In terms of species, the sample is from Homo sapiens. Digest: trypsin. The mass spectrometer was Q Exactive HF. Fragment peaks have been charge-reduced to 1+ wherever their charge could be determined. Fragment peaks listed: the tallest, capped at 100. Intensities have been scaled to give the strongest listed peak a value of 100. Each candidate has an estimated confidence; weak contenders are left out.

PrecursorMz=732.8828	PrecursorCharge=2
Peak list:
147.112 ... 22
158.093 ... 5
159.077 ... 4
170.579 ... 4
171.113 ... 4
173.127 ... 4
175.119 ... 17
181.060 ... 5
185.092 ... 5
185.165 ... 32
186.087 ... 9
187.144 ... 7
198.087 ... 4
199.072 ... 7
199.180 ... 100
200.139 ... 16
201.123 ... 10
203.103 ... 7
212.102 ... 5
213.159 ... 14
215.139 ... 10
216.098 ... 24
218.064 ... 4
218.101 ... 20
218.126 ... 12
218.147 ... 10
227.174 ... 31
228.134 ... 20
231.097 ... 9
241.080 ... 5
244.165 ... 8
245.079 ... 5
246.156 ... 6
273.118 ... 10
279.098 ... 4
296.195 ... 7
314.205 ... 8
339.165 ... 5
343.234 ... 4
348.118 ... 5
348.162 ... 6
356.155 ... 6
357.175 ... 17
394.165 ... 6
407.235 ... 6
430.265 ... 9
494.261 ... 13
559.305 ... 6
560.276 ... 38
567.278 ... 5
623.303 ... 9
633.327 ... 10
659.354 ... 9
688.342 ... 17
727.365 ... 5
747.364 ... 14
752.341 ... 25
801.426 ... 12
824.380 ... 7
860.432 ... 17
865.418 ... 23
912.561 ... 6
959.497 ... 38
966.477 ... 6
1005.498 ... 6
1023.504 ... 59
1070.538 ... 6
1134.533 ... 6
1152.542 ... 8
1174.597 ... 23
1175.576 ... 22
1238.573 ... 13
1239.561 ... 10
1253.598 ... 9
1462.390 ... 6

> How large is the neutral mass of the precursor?
Evaluating 2 × (m/z − 1.00728) gives 1463.751 Da.

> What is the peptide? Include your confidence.
LISQGTIEESM(+15.99)LK (firm)

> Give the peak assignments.
147.112  y1
199.180  a2
227.174  b2
273.118  internal SQG
296.195  b3-H2O
314.205  b3
343.234  y3-CH4SO
407.235  y3
430.265  y4-CH4SO
494.261  y4
559.305  y5-CH4SO
567.278  y10-H2O^2+
623.303  y5
752.341  y6
801.426  y7-CH4SO
865.418  y7
959.497  y9-CH4SO
966.477  y8
1005.498  y9-H2O
1023.504  y9
1134.533  y10-NH3
1238.573  y11

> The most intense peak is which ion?
The signal at m/z 199.180 corresponds to a2, namely the first 2 residues (LI), charge 1+, minus CO.